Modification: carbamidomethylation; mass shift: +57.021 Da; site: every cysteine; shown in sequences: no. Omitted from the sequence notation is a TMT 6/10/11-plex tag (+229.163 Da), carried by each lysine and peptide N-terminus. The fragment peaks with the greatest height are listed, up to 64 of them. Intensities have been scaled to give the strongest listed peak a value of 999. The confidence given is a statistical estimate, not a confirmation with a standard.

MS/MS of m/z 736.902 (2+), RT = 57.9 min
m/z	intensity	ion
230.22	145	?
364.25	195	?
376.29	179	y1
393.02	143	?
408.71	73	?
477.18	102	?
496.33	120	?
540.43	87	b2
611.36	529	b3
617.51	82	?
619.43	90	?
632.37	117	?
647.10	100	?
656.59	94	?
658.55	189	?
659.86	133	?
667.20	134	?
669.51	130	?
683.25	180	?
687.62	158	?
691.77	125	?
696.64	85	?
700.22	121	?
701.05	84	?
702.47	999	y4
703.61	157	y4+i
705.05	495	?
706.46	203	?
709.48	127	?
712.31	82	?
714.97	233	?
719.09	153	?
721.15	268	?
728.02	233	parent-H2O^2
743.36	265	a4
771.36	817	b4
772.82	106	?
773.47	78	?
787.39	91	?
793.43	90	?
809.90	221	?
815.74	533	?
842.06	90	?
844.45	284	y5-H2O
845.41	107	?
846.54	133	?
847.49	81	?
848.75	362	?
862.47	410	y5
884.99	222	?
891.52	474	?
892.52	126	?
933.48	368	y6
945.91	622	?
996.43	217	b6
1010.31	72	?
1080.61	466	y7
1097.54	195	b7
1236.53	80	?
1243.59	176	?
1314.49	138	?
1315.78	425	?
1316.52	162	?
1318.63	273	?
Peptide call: YFACPQTK
Probability correct: 99%
Matched intensity: 37%
Protein match: Terminal uridylyltransferase 4 (TUT4, Q5TAX3)
Protein's organism: Homo sapiens
Order not shown by the fragments: P5-Q6

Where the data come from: The analysed material came from Homo sapiens. Sample conditions: fraction: 18. Digestion: trypsin. Fragmentation: CID; instrument: Orbitrap Fusion Lumos. MS2 resolution: low (0.5 m/z tolerance).